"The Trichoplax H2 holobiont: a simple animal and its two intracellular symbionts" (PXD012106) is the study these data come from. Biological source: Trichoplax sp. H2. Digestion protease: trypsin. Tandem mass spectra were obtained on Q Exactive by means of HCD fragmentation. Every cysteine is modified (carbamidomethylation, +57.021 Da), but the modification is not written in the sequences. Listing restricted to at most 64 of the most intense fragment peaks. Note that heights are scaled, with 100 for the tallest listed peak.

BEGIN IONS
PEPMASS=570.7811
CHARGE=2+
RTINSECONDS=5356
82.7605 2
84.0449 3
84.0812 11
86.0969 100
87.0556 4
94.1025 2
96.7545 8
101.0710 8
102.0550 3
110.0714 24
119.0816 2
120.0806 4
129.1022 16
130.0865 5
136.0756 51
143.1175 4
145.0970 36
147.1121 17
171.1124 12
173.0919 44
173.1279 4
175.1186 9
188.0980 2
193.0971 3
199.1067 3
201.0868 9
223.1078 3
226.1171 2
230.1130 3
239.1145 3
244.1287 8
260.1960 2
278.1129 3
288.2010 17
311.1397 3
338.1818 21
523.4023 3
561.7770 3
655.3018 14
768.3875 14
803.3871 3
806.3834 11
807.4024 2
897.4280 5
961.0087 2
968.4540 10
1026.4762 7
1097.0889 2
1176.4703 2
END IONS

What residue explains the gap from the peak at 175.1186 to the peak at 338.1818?
Gap 163.0632: tyrosine (Y), residue mass 163.0633.

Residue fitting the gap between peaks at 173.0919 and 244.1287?
The residue mass of alanine (A) is 71.0371, which matches the gap of 71.0368.

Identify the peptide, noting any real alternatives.
TAAELTTDYR
Assignment confidence: secure, 99%
Runners-up: nothing close

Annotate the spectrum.
175.1186	y1 +R
338.1818	y2 +Y
655.3018	y5 +TTD
768.3875	y6 +L
897.4280	y7 +E
173.0919	b2 +TA
244.1287	b3 +A
226.1171	b3-H2O
145.0970	a2
561.7770	precursor-H2O^2
201.0868	internal AE
84.0449	imm. E-H2O
86.0969	imm. L/I
102.0550	imm. E
136.0756	imm. Y